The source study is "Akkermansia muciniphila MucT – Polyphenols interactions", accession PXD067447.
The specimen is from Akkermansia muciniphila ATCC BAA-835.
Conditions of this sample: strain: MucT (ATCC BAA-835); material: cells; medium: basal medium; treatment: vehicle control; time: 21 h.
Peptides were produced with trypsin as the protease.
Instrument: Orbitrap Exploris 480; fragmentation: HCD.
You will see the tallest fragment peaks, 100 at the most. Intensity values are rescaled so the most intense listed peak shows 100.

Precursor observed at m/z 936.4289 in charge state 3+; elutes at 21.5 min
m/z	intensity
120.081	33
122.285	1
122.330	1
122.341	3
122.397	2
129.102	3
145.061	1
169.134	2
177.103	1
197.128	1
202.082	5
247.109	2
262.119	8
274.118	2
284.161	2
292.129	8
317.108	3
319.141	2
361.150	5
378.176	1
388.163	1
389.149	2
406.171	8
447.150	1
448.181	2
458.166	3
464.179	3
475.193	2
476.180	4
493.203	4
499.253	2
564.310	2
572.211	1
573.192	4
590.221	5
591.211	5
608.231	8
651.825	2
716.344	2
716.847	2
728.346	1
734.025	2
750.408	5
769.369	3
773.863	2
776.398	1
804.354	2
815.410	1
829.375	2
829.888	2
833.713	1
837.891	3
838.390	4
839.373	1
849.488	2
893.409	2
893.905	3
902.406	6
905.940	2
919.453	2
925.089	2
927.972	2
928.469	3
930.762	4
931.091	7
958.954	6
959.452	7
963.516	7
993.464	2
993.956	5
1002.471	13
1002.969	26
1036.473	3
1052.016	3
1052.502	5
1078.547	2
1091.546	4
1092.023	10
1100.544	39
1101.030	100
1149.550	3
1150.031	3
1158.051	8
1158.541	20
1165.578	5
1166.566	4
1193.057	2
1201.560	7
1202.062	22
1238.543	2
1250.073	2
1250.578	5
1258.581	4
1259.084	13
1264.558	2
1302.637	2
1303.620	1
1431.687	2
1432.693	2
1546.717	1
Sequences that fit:
* SGFNSDPVSLEQDEHSDNVSVRSSSK (99%)
Mods: none
Calculated monoisotopic mass: 2806.2642 Da
Precursor mass error: +0.2 ppm
Intensity explained: 58%
Bond coverage: 19 of 25
Protein: non-specific serine/threonine protein kinase (Amuc_1421, B2UKX1)
Location: 4-29
Protein's organism: Akkermansia muciniphila
Residues the ladder does not order: S1-G2, S20-V21, R22-K26
Matched peaks: {"immonium F": 120.081, "y1-H2O": 129.102, "b2": 145.061, "int PV-CO": 169.134, "int PV": 197.128, "int NS": 202.082, "int FN": 262.119, "b3-H2O": 274.118, "int PVS": 284.161, "b3": 292.129, "int NSD": 317.108, "int GFN": 319.141, "a4": 378.176, "b4-H2O": 388.163, "b4-NH3": 389.149, "b4": 406.171, "int FNSD": 464.179, "b5-H2O": 475.193, "b5-NH3": 476.180, "b5": 493.203, "y5": 564.310, "b6-H2O": 590.221, "b6-NH3": 591.211, "b6": 608.231, "y12++": 651.825, "y13++": 716.344, "y13++ M+1": 716.847, "y7": 750.408, "y14++": 773.863, "b8": 804.354, "y15-NH3++": 829.375, "y15++": 837.891, "y15++ M+1": 838.390, "y8": 849.488, "y16-H2O++": 893.409, "y16-NH3++": 893.905, "y16++": 902.406, "parent-NH3+++": 930.762, "parent-NH3+++ M+1": 931.091, "y17++": 958.954, "y17++ M+1": 959.452, "y9": 963.516, "y18-H2O++": 993.464, "y18-NH3++": 993.956, "y18++": 1002.471, "y18++ M+1": 1002.969, "y19++": 1052.016, "y10": 1078.547, "y20-NH3++": 1092.023, "y20++": 1100.544, "y21-NH3++": 1149.550, "y21++": 1158.051, "y11": 1165.578, "y22-NH3++": 1193.057, "y22++": 1201.560, "y23-NH3++": 1250.073, "y23-NH3++ M+1": 1250.578, "y23++": 1258.581, "y12": 1302.637, "y13": 1431.687, "y13 M+1": 1432.693, "y14": 1546.717}